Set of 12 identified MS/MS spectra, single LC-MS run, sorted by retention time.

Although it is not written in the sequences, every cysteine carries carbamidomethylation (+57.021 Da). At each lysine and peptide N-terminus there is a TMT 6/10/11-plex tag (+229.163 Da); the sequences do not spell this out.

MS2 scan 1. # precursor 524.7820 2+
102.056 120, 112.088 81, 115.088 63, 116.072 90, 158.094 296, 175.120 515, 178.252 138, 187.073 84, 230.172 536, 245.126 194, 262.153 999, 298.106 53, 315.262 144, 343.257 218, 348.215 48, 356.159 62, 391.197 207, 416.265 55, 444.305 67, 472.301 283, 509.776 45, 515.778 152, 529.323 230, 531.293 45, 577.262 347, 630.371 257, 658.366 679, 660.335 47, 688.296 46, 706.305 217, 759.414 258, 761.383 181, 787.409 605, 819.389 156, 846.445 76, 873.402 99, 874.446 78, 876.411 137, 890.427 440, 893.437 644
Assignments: 102.056 immonium E; 112.088 immonium R-NH3; 158.094 y1-NH3; 175.120 y1; 230.172 tag ion; 315.262 a1; 343.257 b1; 391.197 y3; 444.305 a2; 472.301 b2; 515.778 parent-H2O++; 577.262 y5; 630.371 a4; 658.366 b4; 688.296 y6-H2O; 706.305 y6; 759.414 b5; 846.445 a6; 874.446 b6
First choice: IEADTDR (0.95)
Error: +9.1 ppm; Cleavages seen: 5 of 6; Protein's organism: Desulfitobacterium hafniense; Observed mass: 1047.549 Da

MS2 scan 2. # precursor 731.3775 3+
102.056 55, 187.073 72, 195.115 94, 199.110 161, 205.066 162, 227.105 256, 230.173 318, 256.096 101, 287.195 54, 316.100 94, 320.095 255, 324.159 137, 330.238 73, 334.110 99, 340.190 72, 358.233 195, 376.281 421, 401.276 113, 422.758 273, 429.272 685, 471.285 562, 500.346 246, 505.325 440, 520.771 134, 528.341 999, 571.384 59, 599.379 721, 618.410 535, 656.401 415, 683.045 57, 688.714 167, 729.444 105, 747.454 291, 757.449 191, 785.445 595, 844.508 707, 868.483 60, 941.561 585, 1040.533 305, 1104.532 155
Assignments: 102.056 immonium E; 187.073 internal GE; 195.115 internal PP; 199.110 internal PE-CO; 205.066 internal M[Oxidation]G; 227.105 internal PE; 230.173 tag ion; 287.195 b1; 316.100 internal GEM[Oxidation]-H2O; 320.095 internal M[Oxidation]GD; 324.159 internal PPE; 330.238 a2; 334.110 internal GEM[Oxidation]; 340.190 internal PEL; 358.233 b2; 376.281 y1; 401.276 a3; 422.758 y5++; 429.272 b3; 471.285 y6++; 500.346 a4; 505.325 y2; 528.341 b4; 571.384 a5; 599.379 b5; 618.410 y3; 656.401 b6; 729.444 y4-H2O; 747.454 y4; 757.449 a7; 785.445 b7; 844.508 y5; 868.483 b8-CH4SO; 941.561 y6; 1040.533 b10-CH4SO; 1104.532 b10
First choice: GAAVAGEM[Oxidation]GDM[Oxidation]PPELEK (0.99)
Error: +9.1 ppm; Cleavages seen: 14 of 16; Protein's organism: Desulfitobacterium hafniense; Observed mass: 2191.111 Da

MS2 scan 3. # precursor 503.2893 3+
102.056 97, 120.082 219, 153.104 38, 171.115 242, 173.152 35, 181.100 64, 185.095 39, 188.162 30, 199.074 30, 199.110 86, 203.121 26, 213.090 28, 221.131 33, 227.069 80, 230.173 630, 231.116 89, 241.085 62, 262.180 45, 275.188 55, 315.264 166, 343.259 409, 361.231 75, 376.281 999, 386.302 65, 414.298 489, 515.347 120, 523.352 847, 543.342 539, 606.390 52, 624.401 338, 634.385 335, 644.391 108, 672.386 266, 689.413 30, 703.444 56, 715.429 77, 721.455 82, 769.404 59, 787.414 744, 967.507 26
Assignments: 102.056 immonium E; 120.082 immonium F; 171.115 internal PT-CO; 181.100 internal PT-H2O; 185.095 internal DP-CO; 199.110 internal PT; 213.090 internal DP; 230.173 tag ion; 262.180 y2++; 315.264 a1; 343.259 b1; 361.231 y4++; 376.281 y1; 386.302 a2; 414.298 b2; 515.347 a3; 523.352 y2; 543.342 b3; 606.390 y3-H2O; 624.401 y3; 644.391 a4; 672.386 b4; 703.444 y4-H2O; 721.455 y4; 769.404 b5-H2O; 787.414 b5; 967.507 b7-H2O
First choice: LAEEDPTFK (0.99)
Error: +8.3 ppm; Cleavages seen: 8 of 8; Protein's organism: Desulfitobacterium hafniense; Observed mass: 1506.846 Da

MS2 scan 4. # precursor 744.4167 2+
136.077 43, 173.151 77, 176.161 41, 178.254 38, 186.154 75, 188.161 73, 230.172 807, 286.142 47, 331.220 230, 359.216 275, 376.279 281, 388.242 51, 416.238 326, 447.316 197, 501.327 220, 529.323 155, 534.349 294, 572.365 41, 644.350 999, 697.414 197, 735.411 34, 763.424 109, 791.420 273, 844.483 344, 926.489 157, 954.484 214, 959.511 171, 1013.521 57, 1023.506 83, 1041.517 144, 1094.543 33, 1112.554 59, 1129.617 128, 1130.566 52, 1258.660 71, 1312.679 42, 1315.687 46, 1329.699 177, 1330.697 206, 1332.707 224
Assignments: 136.077 immonium Y; 230.172 tag ion; 286.142 internal GID; 331.220 a1; 359.216 b1; 376.279 y1; 388.242 a2; 416.238 b2; 447.316 y2; 501.327 a3; 529.323 b3; 534.349 y3; 644.350 b4; 697.414 y4; 735.411 parent-H2O++; 763.424 a5; 791.420 b5; 844.483 y5; 926.489 a6; 954.484 b6; 959.511 y6; 1013.521 a7; 1023.506 b7-H2O; 1041.517 b7; 1094.543 b8-H2O; 1112.554 b8; 1129.617 y8
First choice: EGIDFYSAK (0.99)
Error: +7.7 ppm; Cleavages seen: 8 of 8; Protein's organism: Desulfitobacterium hafniense; Observed mass: 1486.819 Da

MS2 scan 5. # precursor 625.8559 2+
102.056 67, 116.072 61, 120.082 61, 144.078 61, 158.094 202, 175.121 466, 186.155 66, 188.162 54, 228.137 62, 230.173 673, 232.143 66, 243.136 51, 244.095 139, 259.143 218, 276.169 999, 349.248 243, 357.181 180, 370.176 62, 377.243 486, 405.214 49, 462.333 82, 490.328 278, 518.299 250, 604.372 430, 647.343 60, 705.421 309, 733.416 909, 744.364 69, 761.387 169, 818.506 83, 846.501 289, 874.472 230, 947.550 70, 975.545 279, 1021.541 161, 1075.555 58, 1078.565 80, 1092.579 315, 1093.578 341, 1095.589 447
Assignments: 102.056 immonium E; 120.082 immonium F; 158.094 y1-NH3; 175.121 y1; 228.137 internal IN; 230.173 tag ion; 243.136 internal EL; 244.095 internal NE; 259.143 y2-NH3; 276.169 y2; 349.248 a1; 357.181 internal INE; 377.243 b1; 405.214 y3; 462.333 a2; 490.328 b2; 518.299 y4; 604.372 b3; 647.343 y5; 705.421 a4; 733.416 b4; 744.364 y6-NH3; 761.387 y6; 818.506 a5; 846.501 b5; 874.472 y7; 947.550 a6; 975.545 b6
First choice: FINELETR (0.99)
Error: +8.2 ppm; Cleavages seen: 7 of 7; Protein's organism: Desulfitobacterium hafniense; Observed mass: 1249.697 Da

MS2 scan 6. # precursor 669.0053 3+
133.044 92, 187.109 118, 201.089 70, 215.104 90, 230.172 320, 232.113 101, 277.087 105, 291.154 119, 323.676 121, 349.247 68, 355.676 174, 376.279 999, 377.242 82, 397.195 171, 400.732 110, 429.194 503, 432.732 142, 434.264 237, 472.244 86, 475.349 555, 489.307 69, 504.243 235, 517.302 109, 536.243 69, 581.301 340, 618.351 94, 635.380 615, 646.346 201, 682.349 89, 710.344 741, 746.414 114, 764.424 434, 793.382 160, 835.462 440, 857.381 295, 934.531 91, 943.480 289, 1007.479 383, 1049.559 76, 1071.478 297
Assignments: 133.044 immonium C(cam); 187.109 internal VD-CO; 201.089 internal AE; 215.104 internal VD; 230.172 tag ion; 277.087 internal M[Oxidation]E; 349.247 a1; 376.279 y1; 377.242 b1; 434.264 b2; 475.349 y2; 517.302 b3-CH4SO; 581.301 b3; 618.351 y3-NH3; 635.380 y3; 646.346 b4-CH4SO; 682.349 a4; 710.344 b4; 746.414 y4-H2O; 764.424 y4; 793.382 b5-CH4SO; 835.462 y5; 857.381 b5; 934.531 y6; 1007.479 b7-CH4SO; 1049.559 y7; 1071.478 b7
First choice: FGM[Oxidation]EM[Oxidation]VDVAECVK (0.99)
Error: +8.4 ppm; Cleavages seen: 12 of 12; Protein's organism: Desulfitobacterium hafniense; Observed mass: 2003.994 Da

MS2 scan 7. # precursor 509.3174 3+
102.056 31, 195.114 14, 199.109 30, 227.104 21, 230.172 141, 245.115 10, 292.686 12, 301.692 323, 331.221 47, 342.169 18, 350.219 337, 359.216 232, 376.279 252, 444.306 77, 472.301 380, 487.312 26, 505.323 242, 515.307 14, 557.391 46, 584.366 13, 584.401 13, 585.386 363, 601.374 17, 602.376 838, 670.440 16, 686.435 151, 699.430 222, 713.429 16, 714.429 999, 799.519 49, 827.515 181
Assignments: 102.056 immonium E; 195.114 internal PP; 199.109 internal PE-CO; 227.104 internal PE; 230.172 tag ion; 292.686 y3-H2O++; 301.692 y3++; 331.221 a1; 350.219 y4++; 359.216 b1; 376.279 y1; 444.306 a2; 472.301 b2; 487.312 y2-H2O; 505.323 y2; 557.391 a3; 584.366 y8++; 585.386 b3; 602.376 y3; 686.435 a4; 699.430 y4; 714.429 b4; 799.519 a5; 827.515 b5
First choice: EIIELPPEK (0.99)
Error: +8.8 ppm; Cleavages seen: 8 of 8; Protein's organism: Desulfitobacterium hafniense; Observed mass: 1524.930 Da

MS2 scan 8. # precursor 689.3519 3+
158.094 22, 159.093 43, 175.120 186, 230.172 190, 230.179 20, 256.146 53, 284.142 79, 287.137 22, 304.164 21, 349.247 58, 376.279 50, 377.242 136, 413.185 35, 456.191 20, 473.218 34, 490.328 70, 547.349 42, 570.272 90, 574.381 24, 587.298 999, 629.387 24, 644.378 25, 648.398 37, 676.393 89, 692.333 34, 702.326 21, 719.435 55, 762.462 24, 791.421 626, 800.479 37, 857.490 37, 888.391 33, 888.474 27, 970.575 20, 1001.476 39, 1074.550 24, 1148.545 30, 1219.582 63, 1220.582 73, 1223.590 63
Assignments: 158.094 y1-NH3; 159.093 immonium W; 175.120 y1; 230.172 tag ion; 644.378 y5; 692.333 b3; 857.490 y7; 970.575 y8
First choice: EWM[Oxidation]M[Oxidation]EQINVVEQLR (0.90)
Error: +7.9 ppm; Cleavages seen: 5 of 13; Protein's organism: Desulfitobacterium hafniense; Observed mass: 2065.034 Da
Apparently also in the isolation window: FLGEDPWER [z=2] - 304.164 y2; 490.328 b2; 547.349 b3; 587.298 y4; 676.393 b4; 702.326 y5; 791.421 b5; 888.391 y7; 888.474 b6; 1001.476 y8; 1074.550 b7

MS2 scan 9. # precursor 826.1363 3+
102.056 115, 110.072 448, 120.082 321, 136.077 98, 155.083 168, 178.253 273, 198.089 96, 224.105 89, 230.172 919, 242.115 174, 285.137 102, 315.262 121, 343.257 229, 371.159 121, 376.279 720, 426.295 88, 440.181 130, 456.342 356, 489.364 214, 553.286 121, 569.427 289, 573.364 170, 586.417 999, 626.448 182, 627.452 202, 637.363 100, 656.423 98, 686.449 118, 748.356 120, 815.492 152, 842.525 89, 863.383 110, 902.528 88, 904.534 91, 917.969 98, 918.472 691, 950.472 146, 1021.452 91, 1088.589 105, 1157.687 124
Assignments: 102.056 immonium E; 230.172 tag ion; 315.262 a1; 343.257 b1; 376.279 y1; 456.342 b2; 489.364 y2; 656.423 b4; 842.525 b6
First choice: ILAEVSVEM[Oxidation]SQGEIQQIK (0.90)
Error: +8.5 ppm; Cleavages seen: 6 of 17; Protein's organism: Desulfitobacterium hafniense; Observed mass: 2475.387 Da
Apparently also in the isolation window: ILIGM[Oxidation]EENTAPGSESIPLK [z=3] - 569.427 b3; 586.417 y3; 626.448 b4; 902.528 b6

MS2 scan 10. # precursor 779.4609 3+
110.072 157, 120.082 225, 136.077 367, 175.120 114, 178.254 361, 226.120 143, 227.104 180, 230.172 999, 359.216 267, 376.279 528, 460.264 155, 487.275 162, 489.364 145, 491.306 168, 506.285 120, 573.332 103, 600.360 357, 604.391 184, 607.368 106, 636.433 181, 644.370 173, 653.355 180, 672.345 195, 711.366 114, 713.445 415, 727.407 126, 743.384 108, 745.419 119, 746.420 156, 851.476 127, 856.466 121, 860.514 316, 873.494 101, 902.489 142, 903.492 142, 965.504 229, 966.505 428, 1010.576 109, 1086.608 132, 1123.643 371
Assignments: 120.082 immonium F; 230.172 tag ion; 359.216 b1; 376.279 y1; 460.264 b2; 489.364 y2; 607.368 b7++; 636.433 y3; 672.345 b4; 743.384 b5; 856.466 b6; 1123.643 y7
First choice: ETPDALKPQFDFLK (0.99)
Error: +9.1 ppm; Cleavages seen: 9 of 13; Protein's organism: Desulfitobacterium hafniense; Observed mass: 2335.361 Da

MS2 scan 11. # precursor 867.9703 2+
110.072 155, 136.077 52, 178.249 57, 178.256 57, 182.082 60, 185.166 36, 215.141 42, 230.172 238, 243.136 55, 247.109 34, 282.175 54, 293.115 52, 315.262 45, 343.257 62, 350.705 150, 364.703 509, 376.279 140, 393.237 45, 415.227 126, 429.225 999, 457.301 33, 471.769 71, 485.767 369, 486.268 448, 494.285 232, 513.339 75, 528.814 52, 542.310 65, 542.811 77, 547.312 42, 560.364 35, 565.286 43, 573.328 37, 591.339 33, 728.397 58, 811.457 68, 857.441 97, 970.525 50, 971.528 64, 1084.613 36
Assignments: 110.072 immonium H; 136.077 immonium Y; 182.082 y1; 230.172 tag ion; 293.115 y2-H2O; 393.237 b1; 485.767 b6++; 486.268 b6++ iso1; 494.285 b2; 542.310 b7++; 542.811 b7++ iso1; 573.328 b3-H2O; 591.339 b3; 728.397 b4; 857.441 b5; 970.525 b6
First choice: YTPHELIVLEEY (0.99)
Error: +10.5 ppm; Cleavages seen: 8 of 11; Protein's organism: Desulfitobacterium hafniense; Observed mass: 1733.926 Da

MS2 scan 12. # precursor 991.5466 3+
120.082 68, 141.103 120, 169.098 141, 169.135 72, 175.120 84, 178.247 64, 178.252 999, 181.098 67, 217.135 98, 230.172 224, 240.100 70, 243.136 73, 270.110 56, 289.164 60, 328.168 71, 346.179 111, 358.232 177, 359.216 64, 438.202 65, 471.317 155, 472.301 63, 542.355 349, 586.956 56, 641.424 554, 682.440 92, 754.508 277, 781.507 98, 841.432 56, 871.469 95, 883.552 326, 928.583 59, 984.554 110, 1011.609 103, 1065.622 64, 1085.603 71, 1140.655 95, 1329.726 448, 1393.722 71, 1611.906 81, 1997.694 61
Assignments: 120.082 immonium F; 175.120 y1; 230.172 tag ion; 328.168 internal PFT-H2O; 346.179 internal PFT; 358.232 b1; 471.317 b2; 542.355 b3; 641.424 b4; 754.508 b5; 871.469 y8-CH4SO; 883.552 b6; 984.554 y9-CH4SO; 1011.609 b7; 1085.603 y10-CH4SO; 1140.655 b8; 1329.726 y12-CH4SO; 1393.722 y12
First choice: QIAVLEQEGTPALPFTIEQIVSM[Oxidation]GR (0.90)
Error: +9.7 ppm; Cleavages seen: 10 of 24; Protein's organism: Desulfitobacterium hafniense; Observed mass: 2971.618 Da

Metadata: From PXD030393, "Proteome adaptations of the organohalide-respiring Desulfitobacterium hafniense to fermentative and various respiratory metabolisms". The analysed material came from Desulfitobacterium hafniense DCB-2. Protease for the digest: trypsin. Fragmentation: HCD; instrument: Orbitrap Fusion Lumos.